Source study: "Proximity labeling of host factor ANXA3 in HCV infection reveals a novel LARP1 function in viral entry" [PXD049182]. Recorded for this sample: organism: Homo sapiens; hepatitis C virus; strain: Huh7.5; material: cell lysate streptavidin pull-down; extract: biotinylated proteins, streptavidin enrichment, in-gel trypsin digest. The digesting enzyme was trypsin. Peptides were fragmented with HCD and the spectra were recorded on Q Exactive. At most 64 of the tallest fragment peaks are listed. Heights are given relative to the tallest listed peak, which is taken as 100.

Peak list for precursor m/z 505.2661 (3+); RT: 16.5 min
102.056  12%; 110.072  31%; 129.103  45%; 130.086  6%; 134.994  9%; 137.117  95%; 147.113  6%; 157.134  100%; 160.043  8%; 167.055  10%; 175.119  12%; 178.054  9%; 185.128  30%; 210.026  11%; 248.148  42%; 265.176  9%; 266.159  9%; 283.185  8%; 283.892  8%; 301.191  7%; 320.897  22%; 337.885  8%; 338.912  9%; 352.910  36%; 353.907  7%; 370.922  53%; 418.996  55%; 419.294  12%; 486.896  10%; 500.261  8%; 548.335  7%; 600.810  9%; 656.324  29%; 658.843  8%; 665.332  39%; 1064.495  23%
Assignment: ALEK[+8.0142]EEEEEK[+8.0142]QK[+8.0142] [0.99]
Modifications: a heavy SILAC label on K4, a heavy SILAC label on K10 and a heavy SILAC label on K12; Formula: C44[13C]18H104N10[15N]6O26; Calculated monoisotopic mass: 1512.7734 Da; Mass error: +2.0 ppm; Intensity explained: 48%; Backbone bonds with an ion: 6 of 11; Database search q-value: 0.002; Protein: Pre-mRNA-processing factor 40 homolog A (PRPF40A, O75400); Protein positions: 587-598
Marked peaks:
283.185,y2
419.294,y3
548.335,y4
1064.495,y8
600.810,y9(2+)
665.332,y10(2+)
185.128,b2
137.117,y1-H2O
265.176,y2-H2O
266.159,y2-NH3
656.324,y10-H2O(2+)
157.134,a2
102.056,Imm-E